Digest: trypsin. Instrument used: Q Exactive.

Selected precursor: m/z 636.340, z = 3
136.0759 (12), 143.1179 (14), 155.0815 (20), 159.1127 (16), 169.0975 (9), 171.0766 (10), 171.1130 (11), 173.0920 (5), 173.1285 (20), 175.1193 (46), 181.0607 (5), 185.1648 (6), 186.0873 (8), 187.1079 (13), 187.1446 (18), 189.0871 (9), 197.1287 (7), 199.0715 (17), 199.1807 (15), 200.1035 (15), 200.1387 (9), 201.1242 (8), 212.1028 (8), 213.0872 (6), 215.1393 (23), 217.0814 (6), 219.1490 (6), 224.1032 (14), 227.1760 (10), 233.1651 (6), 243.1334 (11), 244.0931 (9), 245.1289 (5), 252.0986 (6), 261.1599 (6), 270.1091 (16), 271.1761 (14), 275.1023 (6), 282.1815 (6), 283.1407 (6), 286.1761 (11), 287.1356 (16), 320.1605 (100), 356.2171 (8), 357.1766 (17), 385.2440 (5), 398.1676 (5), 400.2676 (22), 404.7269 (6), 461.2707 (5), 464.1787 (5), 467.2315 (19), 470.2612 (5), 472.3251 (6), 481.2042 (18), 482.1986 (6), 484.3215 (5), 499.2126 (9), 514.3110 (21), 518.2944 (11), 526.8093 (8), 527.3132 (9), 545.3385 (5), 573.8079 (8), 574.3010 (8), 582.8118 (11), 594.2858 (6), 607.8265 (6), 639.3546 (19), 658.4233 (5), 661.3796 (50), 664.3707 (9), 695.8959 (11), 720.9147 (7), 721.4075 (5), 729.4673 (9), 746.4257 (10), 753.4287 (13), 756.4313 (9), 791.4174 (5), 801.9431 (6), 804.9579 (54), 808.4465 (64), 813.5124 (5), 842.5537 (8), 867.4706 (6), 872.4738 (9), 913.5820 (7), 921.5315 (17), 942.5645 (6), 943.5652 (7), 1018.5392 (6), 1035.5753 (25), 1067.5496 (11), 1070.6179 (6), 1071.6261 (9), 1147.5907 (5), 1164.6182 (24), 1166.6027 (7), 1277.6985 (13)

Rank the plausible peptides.
1. ESAQTLLENLFFNPKR (very strong)

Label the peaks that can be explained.
175.1193: y1
400.2676: y3
514.3110: y4
661.3796: y5
808.4465: y6
404.7269: y6²⁺
921.5315: y7
461.2707: y7²⁺
1035.5753: y8
518.2944: y8²⁺
1164.6182: y9
582.8118: y9²⁺
1277.6985: y10
639.3546: y10²⁺
695.8959: y11²⁺
746.4257: y12²⁺
217.0814: b2
791.4174: y6-NH3
1018.5392: y8-NH3
1147.5907: y9-NH3
573.8079: y9-H2O²⁺
574.3010: y9-NH3²⁺
801.9431: y13-NH3²⁺
199.0715: b2-H2O
270.1091: b3-H2O
398.1676: b4-H2O
499.2126: b5-H2O
189.0871: a2
287.1356: internal-SAQ
356.2171: internal-LLE
357.1766: internal-LEN
470.2612: internal-LLEN
Probably mixed in: DATAALALSAVLR, charge 2, m/z 636.37; its peaks: y5 545.3385, y6 658.4233, y7 729.4673, y9 913.5820